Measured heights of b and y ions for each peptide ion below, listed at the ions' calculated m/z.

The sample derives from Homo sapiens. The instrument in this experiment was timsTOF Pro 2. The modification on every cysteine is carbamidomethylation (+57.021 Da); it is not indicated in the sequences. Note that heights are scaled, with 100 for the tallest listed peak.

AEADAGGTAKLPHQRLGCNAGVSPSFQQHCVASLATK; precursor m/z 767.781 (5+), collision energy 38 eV
(319.198) 53 y3
(387.151) 54 b4
(432.282) 35 y4
(493.758) 41 y9^2+
(519.314) 7 y5
(590.351) 11 y6
(621.817) 56 y11^2+
(673.279) 33 b8
(689.419) 34 y7
(695.351) 57 y12^2+
(738.867) 61 y13^2+
(744.316) 60 b9
(787.393) 54 y14^2+
(830.909) 55 y15^2+
(849.450) 24 y8
(880.443) 49 y16^2+
(908.954) 64 y17^2+
(944.473) 60 y18^2+
(986.509) 100 y9
(1038.506) 37 b21^2+
(1110.020) 39 y21^2+
(1660.811) 12 y15

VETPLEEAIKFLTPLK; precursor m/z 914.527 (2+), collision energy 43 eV
(330.166) 65 b3
(357.250) 51 y3
(427.219) 33 b4
(458.297) 100 y4
(669.345) 50 b6
(718.450) 99 y6
(798.388) 44 b7
(846.545) 54 y7
(869.425) 36 b8
(982.509) 60 b9
(1030.666) 48 y9
(1159.708) 74 y10
(1288.751) 77 y11
(1370.757) 72 b12
(1401.835) 83 y12
(1498.888) 39 y13
(1599.936) 10 y14

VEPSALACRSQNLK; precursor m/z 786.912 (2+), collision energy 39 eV
(229.118) 97 b2
(374.240) 100 y3
(413.203) 84 b4
(597.324) 43 b6
(905.462) 84 y7
(984.493) 72 b9
(1071.525) 52 b10
(1089.583) 43 y9
(1160.620) 20 y10
(1199.584) 64 b11
(1247.652) 46 y11
(1313.627) 65 b12
(1344.705) 66 y12

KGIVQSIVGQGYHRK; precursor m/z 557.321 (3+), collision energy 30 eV
(398.276) 59 b4
(603.336) 22 y4
(613.367) 38 b6
(636.844) 81 y11^2+
(660.358) 92 y5
(686.378) 86 y12^2+
(726.451) 100 b7
(771.431) 39 y14^2+
(788.416) 41 y6
(825.519) 26 b8
(845.438) 31 y7
(882.541) 23 b9
(944.506) 34 y8

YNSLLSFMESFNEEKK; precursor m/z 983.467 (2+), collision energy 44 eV
(365.146) 62 b3
(478.230) 63 b4
(591.314) 100 b5
(794.404) 57 y6
(881.436) 32 y7
(1010.479) 72 y8
(1141.519) 63 y9
(1288.588) 59 y10
(1375.620) 78 y11
(1688.820) 18 y14

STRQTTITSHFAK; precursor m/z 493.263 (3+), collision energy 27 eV
(345.188) 22 b3
(345.682) 40 y6^2+
(365.218) 27 y3
(402.224) 29 y7^2+
(445.241) 49 b8^2+
(452.748) 25 y8^2+
(473.247) 17 b4
(502.277) 41 y4
(503.272) 14 y9^2+
(557.286) 29 b10^2+
(567.301) 26 y10^2+
(574.294) 23 b5
(589.309) 33 y5
(666.339) 31 b12^2+
(675.342) 42 b6
(690.357) 100 y6
(788.426) 46 b7
(803.441) 63 y7
(889.474) 24 b8
(904.489) 47 y8
(976.506) 57 b9

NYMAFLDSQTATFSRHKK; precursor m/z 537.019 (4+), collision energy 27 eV
(452.262) 60 y7^2+
(480.191) 100 b4
(538.304) 86 y9^2+
(602.333) 97 y10^2+
(627.260) 59 b5
(645.849) 91 y11^2+
(703.363) 58 y12^2+
(740.344) 34 b6
(759.905) 84 y13^2+
(802.468) 56 y6
(1203.659) 28 y10

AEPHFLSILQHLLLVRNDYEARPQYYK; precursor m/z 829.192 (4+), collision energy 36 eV
(237.123) 6 y3^2+
(435.199) 60 b4
(463.248) 61 y7^2+
(582.267) 46 b5
(609.301) 76 y9^2+
(637.338) 65 b11^2+
(693.880) 100 b12^2+
(695.351) 73 b6
(698.351) 48 y5
(750.422) 63 b13^2+
(782.383) 45 b7
(851.421) 46 y13^2+
(895.467) 34 b8
(934.549) 73 b16^2+
(1021.047) 58 y16^2+
(1049.084) 37 b18^2+
(1089.576) 67 y17^2+
(1136.610) 44 b10
(1153.606) 50 y18^2+
(1195.137) 53 b20^2+
(1332.622) 24 y10

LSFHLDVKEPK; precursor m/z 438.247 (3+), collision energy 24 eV
(299.671) 89 b5^2+
(483.274) 91 y8^2+
(485.251) 51 b4
(556.809) 54 y9^2+
(600.325) 100 y10^2+
(600.372) 5 y5
(715.398) 48 y6
(828.483) 42 y7
(965.541) 26 y8

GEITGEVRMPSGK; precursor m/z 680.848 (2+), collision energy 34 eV
(388.219) 68 y4
(401.203) 90 b4
(675.361) 46 y6
(774.429) 53 y7
(842.437) 27 b8
(903.472) 58 y8
(960.493) 100 y9
(973.477) 24 b9
(1061.541) 42 y10
(1174.625) 19 y11

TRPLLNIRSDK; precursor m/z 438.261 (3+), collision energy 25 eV
(309.682) 100 y5^2+
(349.172) 43 y3
(468.293) 57 b4
(505.273) 29 y4
(528.314) 74 y9^2+
(581.377) 47 b5
(583.836) 35 b10^2+
(618.357) 13 y5
(695.420) 24 b6
(732.400) 36 y6
(808.504) 31 b7
(845.484) 33 y7
(958.568) 45 y8